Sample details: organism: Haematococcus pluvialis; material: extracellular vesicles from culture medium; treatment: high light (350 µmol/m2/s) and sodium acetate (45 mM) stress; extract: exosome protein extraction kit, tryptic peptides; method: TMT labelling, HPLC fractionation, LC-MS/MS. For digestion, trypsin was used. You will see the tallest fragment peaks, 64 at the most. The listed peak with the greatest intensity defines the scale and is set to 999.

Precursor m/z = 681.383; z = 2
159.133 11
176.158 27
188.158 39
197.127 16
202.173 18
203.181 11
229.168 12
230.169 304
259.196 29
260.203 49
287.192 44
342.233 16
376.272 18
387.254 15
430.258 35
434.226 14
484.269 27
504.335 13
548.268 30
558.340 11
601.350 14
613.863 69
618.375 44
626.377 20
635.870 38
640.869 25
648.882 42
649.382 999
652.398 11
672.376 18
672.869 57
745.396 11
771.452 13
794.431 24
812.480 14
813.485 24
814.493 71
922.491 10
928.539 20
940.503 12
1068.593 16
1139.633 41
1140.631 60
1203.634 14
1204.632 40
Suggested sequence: (tmt)-GM(ox)NPVNQK(tmt), probability 99%
PTMs: a TMT 6/10/11-plex tag on the N-terminus, oxidation on M2 and a TMT 6/10/11-plex tag on K8; Calculated monoisotopic mass: 1360.7539 Da; Matched intensity: 71%; Precursor neutral mass: 1360.751 Da
Ions assigned:
376.272,y1
504.335,y2
618.375,y3
814.493,y5
928.539,y6
287.192,b1
434.226,b2
548.268,b3
601.350,y3-NH3
484.269,b3-CH4SO
794.431,b6-CH4SO
922.491,b7-CH4SO
259.196,a1
649.382,prec-CH4SO++
672.376,prec-H2O++
672.869,prec-NH3++
230.169,intact tag